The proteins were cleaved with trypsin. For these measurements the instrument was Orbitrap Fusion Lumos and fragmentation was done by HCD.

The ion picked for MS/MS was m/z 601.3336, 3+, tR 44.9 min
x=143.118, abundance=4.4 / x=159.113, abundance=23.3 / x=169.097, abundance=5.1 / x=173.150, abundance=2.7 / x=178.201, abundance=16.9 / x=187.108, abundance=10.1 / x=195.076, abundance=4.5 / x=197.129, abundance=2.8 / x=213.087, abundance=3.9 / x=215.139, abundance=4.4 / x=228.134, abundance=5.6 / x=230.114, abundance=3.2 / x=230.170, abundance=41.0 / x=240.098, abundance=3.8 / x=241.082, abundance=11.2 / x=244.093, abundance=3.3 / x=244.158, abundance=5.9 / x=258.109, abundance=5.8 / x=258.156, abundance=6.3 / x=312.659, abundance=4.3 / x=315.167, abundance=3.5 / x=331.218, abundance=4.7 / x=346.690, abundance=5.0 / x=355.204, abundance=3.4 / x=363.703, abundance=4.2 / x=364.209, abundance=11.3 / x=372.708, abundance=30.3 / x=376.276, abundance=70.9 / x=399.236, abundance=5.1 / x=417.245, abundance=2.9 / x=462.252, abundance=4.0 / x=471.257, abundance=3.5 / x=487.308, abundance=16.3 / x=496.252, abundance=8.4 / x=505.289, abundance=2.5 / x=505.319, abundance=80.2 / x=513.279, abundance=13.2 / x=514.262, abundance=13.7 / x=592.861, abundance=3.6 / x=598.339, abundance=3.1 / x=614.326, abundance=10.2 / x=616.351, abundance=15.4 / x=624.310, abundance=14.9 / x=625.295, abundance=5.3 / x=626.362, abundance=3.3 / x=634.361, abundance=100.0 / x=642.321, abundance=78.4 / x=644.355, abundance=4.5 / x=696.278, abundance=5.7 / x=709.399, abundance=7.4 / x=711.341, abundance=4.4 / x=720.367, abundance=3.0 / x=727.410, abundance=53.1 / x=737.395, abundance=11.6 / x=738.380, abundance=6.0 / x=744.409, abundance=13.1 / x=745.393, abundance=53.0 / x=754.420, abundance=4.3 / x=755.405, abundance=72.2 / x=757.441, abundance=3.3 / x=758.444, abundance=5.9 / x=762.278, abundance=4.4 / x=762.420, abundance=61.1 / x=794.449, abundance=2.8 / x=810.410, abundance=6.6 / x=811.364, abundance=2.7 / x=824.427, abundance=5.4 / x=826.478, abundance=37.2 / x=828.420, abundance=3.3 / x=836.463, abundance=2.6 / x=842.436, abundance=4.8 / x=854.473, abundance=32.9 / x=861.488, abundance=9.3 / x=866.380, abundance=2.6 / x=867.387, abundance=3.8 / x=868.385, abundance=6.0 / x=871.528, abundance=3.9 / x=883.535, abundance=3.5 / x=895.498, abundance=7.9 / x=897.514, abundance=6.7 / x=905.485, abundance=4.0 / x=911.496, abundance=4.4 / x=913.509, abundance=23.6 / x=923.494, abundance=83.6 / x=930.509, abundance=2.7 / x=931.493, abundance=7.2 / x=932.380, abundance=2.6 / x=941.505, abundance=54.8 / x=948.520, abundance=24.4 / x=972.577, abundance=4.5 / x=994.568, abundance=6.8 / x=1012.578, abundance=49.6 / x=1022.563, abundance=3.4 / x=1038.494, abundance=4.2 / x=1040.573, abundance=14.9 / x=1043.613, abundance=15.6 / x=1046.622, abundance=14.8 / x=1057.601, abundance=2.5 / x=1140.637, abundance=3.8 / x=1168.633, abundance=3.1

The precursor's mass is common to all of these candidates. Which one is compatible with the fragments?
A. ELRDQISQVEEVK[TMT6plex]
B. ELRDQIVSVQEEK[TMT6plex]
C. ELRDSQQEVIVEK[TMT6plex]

Result: B, ELRDQIVSVQEEK[TMT6plex].

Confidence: high
Annotated peaks: [(634.361, "y3"), (923.494, "b8-H2O"), (505.319, "y2"), (642.321, "b5"), (755.405, "b6"), (376.276, "y1"), (762.420, "y4"), (941.505, "b8"), (727.410, "a6"), (745.393, "y4-NH3"), (1012.578, "a9"), (230.170, "whole tag"), (826.478, "a7"), (854.473, "b7"), (372.708, "y4-H2O^2"), (948.520, "y6"), (913.509, "a8"), (159.113, "int. VS-CO"), (487.308, "y2-H2O"), (616.351, "y3-H2O"), (624.310, "b5-H2O"), (1040.573, "b9"), (514.262, "b4"), (513.279, "int. LRDQ"), (744.409, "y4-H2O"), (737.395, "b6-H2O"), (614.326, "a5"), (187.108, "int. VS"), (861.488, "y5"), (496.252, "b4-H2O"), (931.493, "y6-NH3"), (738.380, "b6-NH3"), (244.158, "y2-H2O^2"), (258.109, "int. QE"), (228.134, "int. VQ"), (625.295, "b5-NH3"), (399.236, "b3"), (169.097, "int. VS-H2O"), (215.139, "a2"), (312.659, "b5-H2O^2"), (462.252, "b8-H2O^2"), (1140.637, "a10"), (240.098, "int. QE-H2O"), (315.167, "int. SVQ"), (471.257, "b8^2"), (1022.563, "b9-H2O"), (244.093, "int. DQ"), (230.114, "int. QE-CO"), (1168.633, "b10"), (930.509, "y6-H2O"), (836.463, "b7-H2O")]